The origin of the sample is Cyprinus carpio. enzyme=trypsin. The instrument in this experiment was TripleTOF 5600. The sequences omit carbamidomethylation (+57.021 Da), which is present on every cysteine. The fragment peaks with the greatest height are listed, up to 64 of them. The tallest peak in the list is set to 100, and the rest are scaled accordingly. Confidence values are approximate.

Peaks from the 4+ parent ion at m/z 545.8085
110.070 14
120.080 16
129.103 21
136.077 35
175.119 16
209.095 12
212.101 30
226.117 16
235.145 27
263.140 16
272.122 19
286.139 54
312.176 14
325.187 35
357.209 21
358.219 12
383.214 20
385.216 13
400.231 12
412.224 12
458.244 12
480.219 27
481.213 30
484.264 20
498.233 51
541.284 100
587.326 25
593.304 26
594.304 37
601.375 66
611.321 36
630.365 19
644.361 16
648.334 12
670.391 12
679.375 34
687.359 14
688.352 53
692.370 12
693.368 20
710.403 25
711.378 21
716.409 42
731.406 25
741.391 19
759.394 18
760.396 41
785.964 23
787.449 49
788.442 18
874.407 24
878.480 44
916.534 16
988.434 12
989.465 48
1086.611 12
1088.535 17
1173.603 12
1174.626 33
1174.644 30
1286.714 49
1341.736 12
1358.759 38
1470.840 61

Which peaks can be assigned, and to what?
* 175.12 = y1
* 601.38 = y5
* 716.41 = y6
* 787.45 = y7
* 1086.61 = y10
* 587.33 = y11^2
* 1286.71 = y12
* 679.38 = y13^2
* 1470.84 = y14
* 498.23 = b5
* 611.32 = b6
* 400.23 = y3-NH3
* 385.22 = y7-H2O^2
* 480.22 = b5-H2O
* 481.21 = b5-NH3
* 593.30 = b6-H2O
* 692.37 = b7-H2O
* 693.37 = b7-NH3
* 325.19 = internal PNI
* 412.22 = internal SPNI

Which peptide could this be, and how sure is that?
QASPNIVIALSGNKADLANKR (99%)

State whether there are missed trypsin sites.
2 (after K14 and K20).

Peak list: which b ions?
b5 and b6.

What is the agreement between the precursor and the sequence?
The calculated m/z equals 545.8091; accordingly, the error equals -1.1 ppm.

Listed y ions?
y1, y5, y6, y7, y10, y11, y12, y13 and y14.